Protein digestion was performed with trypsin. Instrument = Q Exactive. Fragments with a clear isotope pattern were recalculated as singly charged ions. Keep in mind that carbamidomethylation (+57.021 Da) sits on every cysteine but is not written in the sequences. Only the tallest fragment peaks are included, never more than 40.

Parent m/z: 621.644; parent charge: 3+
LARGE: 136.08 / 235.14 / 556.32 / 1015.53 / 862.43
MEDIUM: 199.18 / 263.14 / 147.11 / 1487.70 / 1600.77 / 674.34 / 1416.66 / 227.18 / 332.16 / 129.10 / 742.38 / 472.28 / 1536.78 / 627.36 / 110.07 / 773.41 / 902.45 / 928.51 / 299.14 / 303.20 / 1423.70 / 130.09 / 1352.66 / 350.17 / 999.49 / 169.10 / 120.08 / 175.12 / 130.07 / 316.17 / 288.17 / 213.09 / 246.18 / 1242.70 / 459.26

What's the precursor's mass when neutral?
Mass (neutral) 1861.910 Da, computed as (m/z − 1.00728) × 3.

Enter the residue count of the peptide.
A total of 17 residues.

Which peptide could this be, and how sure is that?
YVLAGM(+15.99)NVHPAEFDGVK (0.99)

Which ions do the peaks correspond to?
Imm-H at 110.07 | Imm-F at 120.08 | y(1)-H2O at 129.10 | y(1)-NH3 at 130.09 | Imm-Y at 136.08 | y(1) at 147.11 | internal PA at 169.10 | a(2) at 235.14 | y(2) at 246.18 | b(2) at 263.14 | y(3) at 303.20 | y(8) at 862.43 | y(9) at 999.49 | y(13)-CH4SO at 1352.66 | y(13) at 1416.66 | y(14)-CH4SO at 1423.70 | y(14) at 1487.70 | y(15)-CH4SO at 1536.78 | y(15) at 1600.77

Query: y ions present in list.
y1, y2, y3, y8, y9, y13, y14 and y15.

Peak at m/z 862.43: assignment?
The m/z 862.43 peak is y(8), meaning the last 8 residues (PAEFDGVK), charge 1+.